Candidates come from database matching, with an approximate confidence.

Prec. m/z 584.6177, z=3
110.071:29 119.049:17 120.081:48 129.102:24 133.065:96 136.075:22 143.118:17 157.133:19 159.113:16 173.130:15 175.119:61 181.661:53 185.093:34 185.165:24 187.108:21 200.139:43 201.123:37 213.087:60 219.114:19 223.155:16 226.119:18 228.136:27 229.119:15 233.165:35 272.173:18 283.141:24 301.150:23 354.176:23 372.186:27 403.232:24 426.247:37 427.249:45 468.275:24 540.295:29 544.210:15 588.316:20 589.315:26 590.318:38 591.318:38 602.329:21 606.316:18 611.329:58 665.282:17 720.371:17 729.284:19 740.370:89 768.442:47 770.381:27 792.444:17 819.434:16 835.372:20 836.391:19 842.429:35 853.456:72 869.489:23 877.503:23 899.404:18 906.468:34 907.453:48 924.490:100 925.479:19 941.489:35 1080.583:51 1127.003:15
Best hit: PDMEAQGVAIEAHLDR
ID confidence: high
Alternative assignments: nothing close
Modified residues: none
Formula: C73H118N22O26S
Theoretical neutral mass: 1750.8308 Da
Mass error: +0.2 ppm
Intensity explained: 39%
Bonds covered: 11 of 15
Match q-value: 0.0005
Organism: Mycobacterium tuberculosis
Specificity: one end was not made by the enzyme
Order taken from the database: P1-D2, M3-A5, L14-D15
Fragment assignments: 110.071 (Imm-H) | 175.119 (y1) | 185.093 (a2) | 213.087 (b2) | 228.136 (internal GVA) | 403.232 (y3) | 540.295 (y4) | 544.210 (b5) | 611.329 (y5) | 729.284 (b7) | 740.370 (y6) | 770.381 (y14++) | 853.456 (y7) | 899.404 (b9) | 906.468 (y8-H2O) | 907.453 (y8-NH3) | 924.490 (y8) | 1080.583 (y10)

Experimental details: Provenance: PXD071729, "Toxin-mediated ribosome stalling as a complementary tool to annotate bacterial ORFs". Source species: Mycobacterium tuberculosis H37Rv. The protease used was trypsin. Acquisition was done on Orbitrap Eclipse.